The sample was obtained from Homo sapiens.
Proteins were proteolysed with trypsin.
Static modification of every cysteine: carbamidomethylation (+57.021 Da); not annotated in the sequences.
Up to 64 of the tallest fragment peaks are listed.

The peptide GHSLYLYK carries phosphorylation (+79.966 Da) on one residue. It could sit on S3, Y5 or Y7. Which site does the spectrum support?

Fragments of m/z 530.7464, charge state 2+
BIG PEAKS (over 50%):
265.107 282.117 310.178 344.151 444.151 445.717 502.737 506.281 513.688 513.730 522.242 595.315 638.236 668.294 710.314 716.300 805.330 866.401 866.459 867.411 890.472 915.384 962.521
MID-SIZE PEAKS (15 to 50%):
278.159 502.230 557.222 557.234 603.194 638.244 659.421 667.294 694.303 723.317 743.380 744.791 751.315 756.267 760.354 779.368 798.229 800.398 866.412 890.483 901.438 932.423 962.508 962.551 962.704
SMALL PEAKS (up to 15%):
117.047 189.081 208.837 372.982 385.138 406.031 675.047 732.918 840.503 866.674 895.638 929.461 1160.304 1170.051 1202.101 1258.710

The peptide is GHSLY(+79.97)LYK; the site is Y5. Ion(s) b3 at 282.117 and y5 at 779.368: match for Y5, no match for S3. Checked against y2 at 310.178, b5 at 638.236 and b6 at 751.315: Y5 fits, no fit for Y7.

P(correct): 98%
Peak identities:
- b3, 282.117
- y2, 310.178
- y7^2, 502.230
- prec-17^2, 522.242
- b5, 638.236
- a6, 723.317
- b6, 751.315
- y5, 779.368
- y6, 866.401